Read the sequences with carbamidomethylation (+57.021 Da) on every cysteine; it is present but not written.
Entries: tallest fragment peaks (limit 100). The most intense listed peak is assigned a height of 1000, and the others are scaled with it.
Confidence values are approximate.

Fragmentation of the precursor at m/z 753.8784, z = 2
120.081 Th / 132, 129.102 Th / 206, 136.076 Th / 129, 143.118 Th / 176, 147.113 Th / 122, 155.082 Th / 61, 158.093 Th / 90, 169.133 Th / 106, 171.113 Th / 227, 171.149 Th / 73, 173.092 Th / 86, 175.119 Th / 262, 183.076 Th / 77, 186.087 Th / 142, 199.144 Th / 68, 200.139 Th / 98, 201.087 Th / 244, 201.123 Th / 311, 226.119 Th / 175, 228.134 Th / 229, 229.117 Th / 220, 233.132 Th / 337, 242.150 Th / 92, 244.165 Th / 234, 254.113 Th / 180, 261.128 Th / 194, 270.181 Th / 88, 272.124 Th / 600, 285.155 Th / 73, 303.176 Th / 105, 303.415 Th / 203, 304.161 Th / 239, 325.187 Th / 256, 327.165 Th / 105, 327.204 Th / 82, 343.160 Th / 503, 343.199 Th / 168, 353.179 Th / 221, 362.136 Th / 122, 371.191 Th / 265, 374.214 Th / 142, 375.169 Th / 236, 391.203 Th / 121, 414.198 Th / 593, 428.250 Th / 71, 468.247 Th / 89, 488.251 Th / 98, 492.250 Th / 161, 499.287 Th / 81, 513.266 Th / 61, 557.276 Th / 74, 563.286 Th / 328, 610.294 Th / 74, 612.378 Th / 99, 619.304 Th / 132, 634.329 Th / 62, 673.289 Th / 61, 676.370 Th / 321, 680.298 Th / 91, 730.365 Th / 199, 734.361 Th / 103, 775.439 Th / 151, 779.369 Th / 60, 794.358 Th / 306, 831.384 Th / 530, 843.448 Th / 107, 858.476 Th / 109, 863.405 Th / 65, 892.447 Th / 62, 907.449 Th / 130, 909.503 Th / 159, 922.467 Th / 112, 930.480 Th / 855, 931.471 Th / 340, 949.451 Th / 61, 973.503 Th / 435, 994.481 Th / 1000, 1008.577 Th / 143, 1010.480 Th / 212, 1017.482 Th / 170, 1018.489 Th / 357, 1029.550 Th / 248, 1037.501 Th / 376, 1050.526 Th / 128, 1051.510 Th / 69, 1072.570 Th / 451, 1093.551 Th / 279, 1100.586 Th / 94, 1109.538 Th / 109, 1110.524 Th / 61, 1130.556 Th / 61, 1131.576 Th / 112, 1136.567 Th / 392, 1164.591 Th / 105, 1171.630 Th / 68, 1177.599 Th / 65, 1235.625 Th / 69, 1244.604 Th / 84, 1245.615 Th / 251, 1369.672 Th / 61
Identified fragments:
ion	m/z
y1-18	129.102
y1	147.113
a2	173.092
b2-18	183.076
b2	201.087
internal-AAV	242.150
y2	244.165
b3-18	254.113
internal-AVV	270.181
b3	272.124
y3-64	327.204
a4	343.199
b4-18	353.179
internal-VDM(ox)	362.136
b4	371.191
y3	391.203
y4-64	428.250
y4	492.250
y5-64	499.287
y5	563.286
y6	676.370
y7	775.439
b8	831.384
y8-64	858.476
y8	922.467
y9-64	973.503
y9	1037.501
y10-64	1072.570
y10	1136.567
y11	1235.625
Likeliest peptide: EAAVVDM(ox)VLATM(ox)PK (99%)
Modified residues: oxidation on M7 and oxidation on M12; Precursor error: -3.1 ppm; Matched intensity: 34%; Cleavages seen: 12 of 13; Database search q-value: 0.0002; Source protein: Flotillin-1 (Flo-1, A0A2B4SGY9); Location: 352-365; Order not shown by the fragments: E1-A2
Further peaks fit a co-eluting peptide: M(ox)INLSVPDTVDER (2+), giving y1 175.119, b2 261.128, y2 304.161, b3 375.169, b4 488.251, y5 619.304, y9 1017.482, y11 1244.604

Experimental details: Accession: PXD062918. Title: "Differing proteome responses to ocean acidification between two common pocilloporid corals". Organism: Stylophora pistillata. Digest: trypsin. Fragmentation by HCD.